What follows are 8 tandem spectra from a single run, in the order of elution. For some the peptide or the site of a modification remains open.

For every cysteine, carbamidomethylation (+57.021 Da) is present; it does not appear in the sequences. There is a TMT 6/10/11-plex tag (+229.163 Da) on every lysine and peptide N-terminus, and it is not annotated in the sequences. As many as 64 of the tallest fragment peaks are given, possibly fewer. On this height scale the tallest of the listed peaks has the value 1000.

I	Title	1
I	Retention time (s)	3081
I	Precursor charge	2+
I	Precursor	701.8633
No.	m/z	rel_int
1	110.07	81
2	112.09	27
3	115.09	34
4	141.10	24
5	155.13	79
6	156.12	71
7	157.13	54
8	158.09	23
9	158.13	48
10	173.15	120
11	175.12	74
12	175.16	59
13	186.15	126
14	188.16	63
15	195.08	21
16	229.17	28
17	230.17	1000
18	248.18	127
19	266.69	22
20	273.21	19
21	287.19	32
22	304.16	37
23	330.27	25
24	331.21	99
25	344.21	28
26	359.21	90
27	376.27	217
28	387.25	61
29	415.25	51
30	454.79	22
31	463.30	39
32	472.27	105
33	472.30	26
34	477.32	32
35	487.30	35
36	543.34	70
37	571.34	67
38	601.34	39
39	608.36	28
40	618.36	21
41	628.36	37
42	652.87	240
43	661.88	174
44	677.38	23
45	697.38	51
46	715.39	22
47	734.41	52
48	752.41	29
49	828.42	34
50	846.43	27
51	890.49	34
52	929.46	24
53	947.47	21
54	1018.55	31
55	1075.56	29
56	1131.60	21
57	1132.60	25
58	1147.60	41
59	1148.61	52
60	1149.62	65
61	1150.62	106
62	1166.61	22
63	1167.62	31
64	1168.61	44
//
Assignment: GGAGVGS(ph)MTK (strong); alternatively GGAGVGSMT(ph)K (very weak)
The peaks do not settle the modification site.
Calculated monoisotopic mass: 1401.7093 Da
Fragment ions for the first candidate:
- tag ion, 230.17
- p-H3PO4++, 652.87
- y1, 376.27
- b4, 472.27
- a5, 543.34
- b5, 571.34
- a3, 387.25
- y5-H3PO4, 734.41
- b3, 415.25
- b7-H3PO4, 697.38
- b6, 628.36
- b8-H3PO4, 828.42
- y7-H3PO4, 890.49
- b1, 287.19
- y2, 477.32
- y9-H3PO4, 1018.55
- y3, 608.36
- b2, 344.21
- b9-H3PO4, 929.46
- y4-H3PO4, 677.38

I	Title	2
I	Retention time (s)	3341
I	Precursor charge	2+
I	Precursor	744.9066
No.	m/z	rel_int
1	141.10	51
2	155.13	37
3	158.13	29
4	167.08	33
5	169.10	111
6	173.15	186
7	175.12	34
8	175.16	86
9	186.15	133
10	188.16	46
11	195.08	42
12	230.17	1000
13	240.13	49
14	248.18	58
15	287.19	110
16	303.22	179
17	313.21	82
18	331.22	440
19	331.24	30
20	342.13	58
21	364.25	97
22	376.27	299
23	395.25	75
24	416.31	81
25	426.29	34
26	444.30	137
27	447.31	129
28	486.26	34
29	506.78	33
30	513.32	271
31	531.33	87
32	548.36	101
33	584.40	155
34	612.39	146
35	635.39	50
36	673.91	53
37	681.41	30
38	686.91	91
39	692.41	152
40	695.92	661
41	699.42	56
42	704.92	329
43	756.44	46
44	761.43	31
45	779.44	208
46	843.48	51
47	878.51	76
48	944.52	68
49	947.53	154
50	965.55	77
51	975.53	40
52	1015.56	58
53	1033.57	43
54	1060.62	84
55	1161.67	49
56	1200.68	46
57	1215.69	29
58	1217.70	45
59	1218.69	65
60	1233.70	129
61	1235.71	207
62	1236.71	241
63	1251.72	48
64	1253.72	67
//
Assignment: TIS(ph)VSGSTAK (very strong)
Calculated monoisotopic mass: 1487.8002 Da
Fragment ions:
- tag ion, 230.17
- p-H3PO4++, 695.92
- b1, 331.22
- y1, 376.27
- b3-H3PO4, 513.32
- y6, 779.44
- a1, 303.22
- y8-H3PO4, 947.53
- y5, 692.41
- b4-H3PO4, 612.39
- b2, 444.30
- y2, 447.31
- y3, 548.36
- y3-NH3, 531.33
- y9-H3PO4, 1060.62
- a2, 416.31
- y7, 878.51
- b8-H3PO4, 944.52
- b9-H3PO4, 1015.56
- b5-H3PO4, 699.42
- b7-H3PO4, 843.48
- y4, 635.39
- b6-H3PO4, 756.44
- b2-H2O, 426.29
- y6-H2O, 761.43

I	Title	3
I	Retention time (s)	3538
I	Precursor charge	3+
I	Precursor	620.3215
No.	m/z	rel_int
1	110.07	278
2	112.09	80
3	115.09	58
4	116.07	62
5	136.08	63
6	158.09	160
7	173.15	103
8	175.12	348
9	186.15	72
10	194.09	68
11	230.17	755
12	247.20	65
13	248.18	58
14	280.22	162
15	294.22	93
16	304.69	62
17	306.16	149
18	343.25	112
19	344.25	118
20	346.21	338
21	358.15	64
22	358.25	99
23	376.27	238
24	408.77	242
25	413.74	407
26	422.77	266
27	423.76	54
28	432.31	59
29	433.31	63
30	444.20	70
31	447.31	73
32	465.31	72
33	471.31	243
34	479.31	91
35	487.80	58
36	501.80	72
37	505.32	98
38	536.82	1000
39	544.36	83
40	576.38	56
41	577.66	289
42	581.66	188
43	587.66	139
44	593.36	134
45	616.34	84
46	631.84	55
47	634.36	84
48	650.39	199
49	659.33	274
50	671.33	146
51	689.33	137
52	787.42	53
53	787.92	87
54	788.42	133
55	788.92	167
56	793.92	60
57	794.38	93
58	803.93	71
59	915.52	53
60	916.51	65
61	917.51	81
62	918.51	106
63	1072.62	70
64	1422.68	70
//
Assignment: KQELDLNSS(ph)MR (moderate); alternatively KQELDLNS(ph)SMR (very weak)
The peaks do not settle the modification site.
Fragment ions for the first candidate:
- b5++, 536.82
- tag ion, 230.17
- y1, 175.12
- b3++, 422.77
- b7++, 650.39
- y1-NH3, 158.09
- y2, 306.16
- p-H3PO4+++, 587.66
- b6++, 593.36
- b2++, 358.25
- b1++, 294.22
- b4++, 479.31
- imm R-NH3, 112.09

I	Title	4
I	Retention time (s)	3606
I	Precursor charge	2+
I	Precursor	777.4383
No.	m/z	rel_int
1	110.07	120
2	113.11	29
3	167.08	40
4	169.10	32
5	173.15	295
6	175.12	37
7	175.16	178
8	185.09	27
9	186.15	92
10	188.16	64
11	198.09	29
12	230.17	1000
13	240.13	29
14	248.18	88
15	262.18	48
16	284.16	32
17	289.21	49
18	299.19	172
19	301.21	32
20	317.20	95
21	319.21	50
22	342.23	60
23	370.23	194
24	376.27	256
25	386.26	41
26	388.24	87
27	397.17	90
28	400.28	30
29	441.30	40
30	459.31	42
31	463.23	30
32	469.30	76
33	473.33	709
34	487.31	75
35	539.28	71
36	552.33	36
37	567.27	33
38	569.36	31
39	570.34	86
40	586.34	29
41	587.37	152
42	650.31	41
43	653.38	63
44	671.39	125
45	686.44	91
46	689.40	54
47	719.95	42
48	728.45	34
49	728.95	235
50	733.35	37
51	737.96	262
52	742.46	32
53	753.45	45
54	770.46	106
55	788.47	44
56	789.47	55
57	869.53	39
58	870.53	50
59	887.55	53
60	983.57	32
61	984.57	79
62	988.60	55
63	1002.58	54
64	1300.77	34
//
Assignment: S(ph)AVTTVVNPK (strong); alternatively SAVT(ph)TVVNPK (very weak)
The peaks do not settle the modification site.
Calculated monoisotopic mass: 1552.8632 Da
Fragment ions for the first candidate:
- tag ion, 230.17
- y2, 473.33
- y1, 376.27
- b2-H3PO4, 370.23
- y3, 587.37
- b5-H3PO4, 671.39
- b6-H3PO4, 770.46
- y4, 686.44
- b1, 397.17
- b4-H3PO4, 570.34
- b3-H3PO4, 469.30
- a3, 539.28
- b4-H2O, 650.31
- b7-H3PO4, 869.53
- p-H3PO4++, 728.45
- b3, 567.27
- b8-H3PO4, 983.57
- y3-H2O, 569.36

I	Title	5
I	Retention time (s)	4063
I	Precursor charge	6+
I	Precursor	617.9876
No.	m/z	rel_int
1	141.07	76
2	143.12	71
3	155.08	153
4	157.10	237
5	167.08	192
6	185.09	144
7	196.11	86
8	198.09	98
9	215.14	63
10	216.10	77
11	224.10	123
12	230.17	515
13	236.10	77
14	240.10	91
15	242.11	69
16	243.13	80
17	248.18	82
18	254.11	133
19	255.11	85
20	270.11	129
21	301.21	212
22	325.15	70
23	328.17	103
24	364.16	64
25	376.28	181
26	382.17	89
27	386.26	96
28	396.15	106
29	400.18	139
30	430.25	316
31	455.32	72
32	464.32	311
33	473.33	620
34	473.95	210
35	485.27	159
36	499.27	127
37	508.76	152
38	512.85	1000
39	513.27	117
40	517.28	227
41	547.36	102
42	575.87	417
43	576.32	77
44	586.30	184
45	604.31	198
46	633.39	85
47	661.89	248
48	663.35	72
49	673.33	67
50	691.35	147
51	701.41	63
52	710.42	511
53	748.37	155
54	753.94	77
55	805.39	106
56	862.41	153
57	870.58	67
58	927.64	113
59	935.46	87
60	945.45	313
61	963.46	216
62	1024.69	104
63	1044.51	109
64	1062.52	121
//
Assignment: AESSSGGGTVPSSAGILEQGPSPGDGS(ph)PPKPK (very strong)
Calculated monoisotopic mass: 3701.8758 Da
Fragment ions:
- y5++, 512.85
- y2, 473.33
- tag ion, 230.17
- y10-H3PO4++, 710.42
- y7-H3PO4++, 575.87
- b2, 430.25
- b9-H2O, 945.45
- y4++, 464.32
- y9-H3PO4++, 661.89
- internal PS-CO, 157.10
- b3, 517.28
- b9, 963.46
- b1, 301.21
- b4, 604.31
- internal PS-H2O, 167.08
- b4-H2O, 586.30
- y1, 376.28
- b6, 748.37
- internal GP, 155.08
- b8, 862.41
- b5, 691.35
- internal PS, 185.09
- internal PSSAG, 400.18
- internal PGD, 270.11
- b3-H2O, 499.27
- internal GPS-H2O, 224.10
- b10, 1062.52
- internal PSSAGI, 513.27
- y4, 927.64
- b10-H2O, 1044.51
- b7, 805.39
- y5, 1024.69
- y6-H3PO4++, 547.36
- internal GGT-H2O, 198.09
- a9, 935.46
- y8-H3PO4++, 633.39
- internal LE, 243.13
- a4, 576.32
- internal GGT, 216.10
- y11-H3PO4++, 753.94
- y2-H2O, 455.32
- a5, 663.35
- internal GPS, 242.11
- b5-H2O, 673.33
- internal LE-CO, 215.14

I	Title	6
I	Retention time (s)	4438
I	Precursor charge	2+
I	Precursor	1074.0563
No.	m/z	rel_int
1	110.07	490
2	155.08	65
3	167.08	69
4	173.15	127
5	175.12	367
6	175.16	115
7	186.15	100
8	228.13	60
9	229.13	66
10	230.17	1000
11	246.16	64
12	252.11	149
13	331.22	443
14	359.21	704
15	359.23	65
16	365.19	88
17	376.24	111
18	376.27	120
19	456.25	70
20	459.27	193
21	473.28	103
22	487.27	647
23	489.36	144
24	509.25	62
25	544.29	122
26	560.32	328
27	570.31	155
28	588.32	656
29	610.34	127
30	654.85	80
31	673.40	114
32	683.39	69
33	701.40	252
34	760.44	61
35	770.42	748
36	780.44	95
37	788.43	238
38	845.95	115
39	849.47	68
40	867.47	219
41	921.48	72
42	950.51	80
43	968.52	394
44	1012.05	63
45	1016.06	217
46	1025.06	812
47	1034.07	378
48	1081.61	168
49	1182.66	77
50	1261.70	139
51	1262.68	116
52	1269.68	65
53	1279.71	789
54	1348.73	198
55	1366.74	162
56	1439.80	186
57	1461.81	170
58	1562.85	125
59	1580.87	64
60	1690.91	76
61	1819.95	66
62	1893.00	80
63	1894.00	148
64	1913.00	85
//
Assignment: EQTLS(ph)PTITSGLHNIAR (moderate); alternatively EQTLSPTITS(ph)GLHNIAR (very weak); alternatively EQTLSPTIT(ph)SGLHNIAR (very weak)
The peaks do not settle the modification site.
Fragment ions for the first candidate:
- tag ion, 230.17
- p-H3PO4++, 1025.06
- y12, 1279.71
- b5-H3PO4, 770.42
- b1, 359.21
- b3, 588.32
- b2, 487.27
- imm H, 110.07
- a1, 331.22
- y9, 968.52
- y1, 175.12
- a3, 560.32
- b4, 701.40
- y8, 867.47
- y13-H3PO4, 1348.73
- a2, 459.27
- b12-H3PO4, 1439.80
- y14-H3PO4, 1461.81
- y10, 1081.61
- b3-H2O, 570.31
- internal HN, 252.11
- y12-H2O, 1261.70
- y5, 610.34
- y15-H3PO4, 1562.85
- y12-NH3, 1262.68
- b14-H3PO4++, 845.95
- a4, 673.40
- y4, 473.28
- y7, 780.44
- internal LHN, 365.19
- y9-H2O, 950.51
- y11, 1182.66
- y4-NH3, 456.25
- b4-H2O, 683.39
- y8-H2O, 849.47
- y2-NH3, 229.13
- y3, 359.23
- b10-H3PO4, 1269.68
- y2, 246.16
- internal NI, 228.13

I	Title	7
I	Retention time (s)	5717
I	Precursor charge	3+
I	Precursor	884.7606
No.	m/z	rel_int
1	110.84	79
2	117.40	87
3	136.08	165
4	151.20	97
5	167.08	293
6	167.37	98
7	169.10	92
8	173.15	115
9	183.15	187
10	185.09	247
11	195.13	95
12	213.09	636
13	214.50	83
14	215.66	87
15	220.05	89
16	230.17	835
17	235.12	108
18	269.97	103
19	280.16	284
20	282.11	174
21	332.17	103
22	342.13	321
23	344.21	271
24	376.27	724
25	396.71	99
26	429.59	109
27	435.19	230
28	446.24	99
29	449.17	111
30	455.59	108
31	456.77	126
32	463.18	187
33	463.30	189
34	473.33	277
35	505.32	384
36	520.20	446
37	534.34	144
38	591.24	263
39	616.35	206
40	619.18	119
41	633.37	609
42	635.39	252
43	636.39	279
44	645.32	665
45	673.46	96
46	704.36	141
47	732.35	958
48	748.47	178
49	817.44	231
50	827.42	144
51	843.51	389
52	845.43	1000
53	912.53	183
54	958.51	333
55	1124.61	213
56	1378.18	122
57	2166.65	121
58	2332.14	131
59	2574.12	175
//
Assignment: NWDSLIPDEMPDS(ph)PIQEK (very strong)
Calculated monoisotopic mass: 2651.2596 Da
Fragment ions:
- b5, 845.43
- b4, 732.35
- tag ion, 230.17
- y1, 376.27
- b3, 645.32
- internal PD, 213.09
- y3, 633.37
- y5, 843.51
- y2, 505.32
- b6, 958.51
- internal PDE, 342.13
- b1, 344.21
- internal PD-CO, 185.09
- a5, 817.44
- y8-H3PO4, 1124.61
- y3-NH3, 616.35
- y6-H3PO4, 912.53
- b5-H2O, 827.42
- y6-H3PO4++, 456.77

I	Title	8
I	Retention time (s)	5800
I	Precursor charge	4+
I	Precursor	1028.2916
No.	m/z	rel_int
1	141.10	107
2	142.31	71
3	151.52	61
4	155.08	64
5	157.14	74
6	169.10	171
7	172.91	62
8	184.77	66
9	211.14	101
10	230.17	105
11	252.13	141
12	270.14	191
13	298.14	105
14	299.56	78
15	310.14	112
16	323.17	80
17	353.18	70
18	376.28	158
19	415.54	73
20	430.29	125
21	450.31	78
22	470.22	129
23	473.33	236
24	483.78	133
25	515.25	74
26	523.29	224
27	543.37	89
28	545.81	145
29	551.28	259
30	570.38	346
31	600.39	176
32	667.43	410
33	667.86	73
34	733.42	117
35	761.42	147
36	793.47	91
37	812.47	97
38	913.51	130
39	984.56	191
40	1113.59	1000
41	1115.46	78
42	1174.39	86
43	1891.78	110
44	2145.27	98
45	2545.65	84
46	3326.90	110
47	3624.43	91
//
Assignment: TVLGPDTAEPATAEAAVAPPDAGLPLPGLPAEGS(ph)PPPK (strong)
Calculated monoisotopic mass: 4109.1379 Da
Fragment ions:
- b9, 1113.59
- y4, 667.43
- y3, 570.38
- internal PPDAGL, 551.28
- y2, 473.33
- internal PAT, 270.14
- b8, 984.56
- b4, 600.39
- internal PA, 169.10
- y1, 376.28
- y9-H3PO4++, 545.81
- internal PAT-H2O, 252.13
- b7, 913.51
- internal PATAE, 470.22
- b2, 430.29
- internal PPD, 310.14
- internal PA-CO, 141.10
- internal AEP, 298.14
- tag ion, 230.17
- internal LP, 211.14
- b6, 812.47
- y6-H3PO4, 793.47
- b3, 543.37
- internal GP, 155.08

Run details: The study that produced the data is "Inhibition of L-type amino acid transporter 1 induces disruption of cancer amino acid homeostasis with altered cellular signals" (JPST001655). Source organism: Homo sapiens. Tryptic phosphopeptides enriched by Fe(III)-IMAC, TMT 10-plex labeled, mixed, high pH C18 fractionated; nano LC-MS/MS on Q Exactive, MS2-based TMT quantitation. Digestion protease: trypsin. Instrument = Q Exactive.